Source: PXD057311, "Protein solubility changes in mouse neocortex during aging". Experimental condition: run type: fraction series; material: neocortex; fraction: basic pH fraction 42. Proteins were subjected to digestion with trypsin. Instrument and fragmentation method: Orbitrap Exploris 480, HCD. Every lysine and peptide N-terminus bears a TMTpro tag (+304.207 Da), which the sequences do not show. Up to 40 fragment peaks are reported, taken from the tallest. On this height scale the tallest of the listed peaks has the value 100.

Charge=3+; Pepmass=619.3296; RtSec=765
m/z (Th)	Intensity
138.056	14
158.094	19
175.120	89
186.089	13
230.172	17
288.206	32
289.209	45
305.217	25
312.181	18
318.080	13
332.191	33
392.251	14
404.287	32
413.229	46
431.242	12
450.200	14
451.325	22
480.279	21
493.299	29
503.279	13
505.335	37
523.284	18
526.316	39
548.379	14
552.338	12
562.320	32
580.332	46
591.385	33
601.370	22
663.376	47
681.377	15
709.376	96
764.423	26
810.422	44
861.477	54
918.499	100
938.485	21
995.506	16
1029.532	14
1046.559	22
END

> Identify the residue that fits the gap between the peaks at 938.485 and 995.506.
Spacing 57.021 -> glycine (G), residue mass 57.021.

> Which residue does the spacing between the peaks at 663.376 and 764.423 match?
The step is 101.047; threonine (T) has residue mass 101.048 and matches it.

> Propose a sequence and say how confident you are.
STSETQGPTHLTHR (0.99)

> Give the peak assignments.
175.120 -> y1, 312.181 -> y2, 413.229 -> y3, 526.316 -> y4, 663.376 -> y5, 332.191 -> y5++, 764.423 -> y6, 861.477 -> y7, 431.242 -> y7++, 918.499 -> y8, 1046.559 -> y9, 392.251 -> b1, 493.299 -> b2, 580.332 -> b3, 709.376 -> b4, 810.422 -> b5, 938.485 -> b6, 995.506 -> b7, 158.094 -> y1-NH3, 1029.532 -> y9-NH3, 562.320 -> b3-H2O, 552.338 -> a3, 681.377 -> a4, 186.089 -> int QG, 305.217 -> cleaved tag

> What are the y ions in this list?
y1, y2, y3, y4, y5, y6, y7, y8 and y9.

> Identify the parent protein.
DNA-directed RNA polymerase II subunit GRINL1A (Polr2m, Q6P6I6), residues 125 to 138.